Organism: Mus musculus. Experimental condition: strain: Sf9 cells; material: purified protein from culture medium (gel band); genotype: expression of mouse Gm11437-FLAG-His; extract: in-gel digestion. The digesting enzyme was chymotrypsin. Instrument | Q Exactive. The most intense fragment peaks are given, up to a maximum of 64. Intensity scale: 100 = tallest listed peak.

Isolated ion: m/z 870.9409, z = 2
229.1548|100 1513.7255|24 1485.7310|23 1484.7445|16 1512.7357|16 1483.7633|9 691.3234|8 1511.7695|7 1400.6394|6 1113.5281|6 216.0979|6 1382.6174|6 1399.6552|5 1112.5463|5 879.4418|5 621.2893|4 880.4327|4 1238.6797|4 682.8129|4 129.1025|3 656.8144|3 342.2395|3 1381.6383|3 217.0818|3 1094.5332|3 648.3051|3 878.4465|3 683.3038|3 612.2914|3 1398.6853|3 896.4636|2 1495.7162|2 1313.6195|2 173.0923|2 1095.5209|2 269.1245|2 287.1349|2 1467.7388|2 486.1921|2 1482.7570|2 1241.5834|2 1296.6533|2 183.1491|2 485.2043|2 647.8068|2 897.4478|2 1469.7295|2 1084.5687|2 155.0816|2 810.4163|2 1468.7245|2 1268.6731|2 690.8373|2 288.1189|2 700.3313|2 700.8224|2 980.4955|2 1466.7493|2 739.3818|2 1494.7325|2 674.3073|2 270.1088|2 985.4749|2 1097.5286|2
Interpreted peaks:
mz,ion
216.0979,b2
217.0818,int N[Deamidated]T
229.1548,y2
269.1245,b3-H2O
270.1088,b3-NH3
287.1349,b3
288.1189,int AN[Deamidated]T
342.2395,y3
485.2043,b5-H2O
486.1921,b5-NH3
612.2914,b11-H2O^2
621.2893,b11^2
647.8068,b12-H2O^2
648.3051,b12-NH3^2
656.8144,b12^2
691.3234,b13-H2O^2
700.3313,b13^2
739.3818,int PDRLQQ[Deamidated]
1094.5332,b10-H2O
1095.5209,b10-NH3
1112.5463,b10
1238.6797,y11
1241.5834,b11
1381.6383,b13-H2O
1382.6174,b13-NH3
1399.6552,b13
1484.7445,a14
1494.7325,b14-H2O
1495.7162,b14-NH3
1512.7357,b14
Peptide call: TNAN[Deamidated]TPDRLQQ[Deamidated]ASLPL, probability 0.50; TNAN[Deamidated]TPDRLQ[Deamidated]QASLPL, probability 0.25; TN[Deamidated]ANTPDRLQQ[Deamidated]ASLPL, probability 0.10; TN[Deamidated]ANTPDRLQ[Deamidated]QASLPL, probability 0.05
Positional isomers that this scan does not fully resolve.
From protein: Chymotrypsinogen A (P00766); Location: 147-162; Precursor neutral mass: 1739.867 Da